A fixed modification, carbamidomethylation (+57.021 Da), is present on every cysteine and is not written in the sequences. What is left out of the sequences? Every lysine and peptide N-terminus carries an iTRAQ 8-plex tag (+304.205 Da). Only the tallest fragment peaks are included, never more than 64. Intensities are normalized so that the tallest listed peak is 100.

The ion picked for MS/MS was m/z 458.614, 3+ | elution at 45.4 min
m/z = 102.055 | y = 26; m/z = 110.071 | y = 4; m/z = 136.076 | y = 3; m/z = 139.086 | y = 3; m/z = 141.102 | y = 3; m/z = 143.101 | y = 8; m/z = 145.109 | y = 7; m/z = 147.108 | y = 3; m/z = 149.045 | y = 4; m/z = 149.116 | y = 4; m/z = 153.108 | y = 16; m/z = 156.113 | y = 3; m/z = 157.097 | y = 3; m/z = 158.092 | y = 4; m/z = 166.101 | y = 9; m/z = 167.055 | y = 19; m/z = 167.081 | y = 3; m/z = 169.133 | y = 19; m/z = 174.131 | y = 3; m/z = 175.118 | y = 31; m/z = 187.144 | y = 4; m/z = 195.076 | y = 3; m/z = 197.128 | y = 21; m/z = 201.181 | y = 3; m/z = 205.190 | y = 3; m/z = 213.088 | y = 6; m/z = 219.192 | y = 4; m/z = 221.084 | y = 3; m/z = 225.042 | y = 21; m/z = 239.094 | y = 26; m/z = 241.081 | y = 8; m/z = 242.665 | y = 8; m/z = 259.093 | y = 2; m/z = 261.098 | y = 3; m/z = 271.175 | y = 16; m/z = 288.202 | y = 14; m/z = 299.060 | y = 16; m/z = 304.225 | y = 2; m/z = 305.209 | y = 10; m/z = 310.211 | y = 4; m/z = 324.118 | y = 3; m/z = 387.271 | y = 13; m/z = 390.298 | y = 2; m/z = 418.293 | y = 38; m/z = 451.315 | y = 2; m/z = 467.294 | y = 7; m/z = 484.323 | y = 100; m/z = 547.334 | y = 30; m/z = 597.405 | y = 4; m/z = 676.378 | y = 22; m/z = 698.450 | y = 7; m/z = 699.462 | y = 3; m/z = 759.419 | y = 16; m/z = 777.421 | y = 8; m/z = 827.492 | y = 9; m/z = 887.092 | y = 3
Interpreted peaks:
175.118  y1
288.202  y2
387.271  y3
484.323  y4
242.665  y4²⁺
597.405  y5
698.450  y6
827.492  y7
418.293  b1
547.334  b2
676.378  b3
777.421  b4
158.092  y1-NH3
271.175  y2-NH3
467.294  y4-NH3
759.419  b4-H2O
390.298  a1
169.133  internal PV-CO
197.128  internal PV
241.081  internal EE-H2O
259.093  internal EE
310.211  internal LPV
102.055  imm. E
305.209  intact tag
Assignment: LEETLPVIR
Confidence: very strong
Elemental formula: C55[13C]7H108N15[15N]O18 | Share of listed intensity explained: 68% | Backbone bonds with an ion: 8 of 8 | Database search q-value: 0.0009 | Neutral mass: 1372.820 Da | Order not fixed by the main ion series: none

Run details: Proteins were digested with trypsin. Measurements were performed with Q Exactive as the instrument.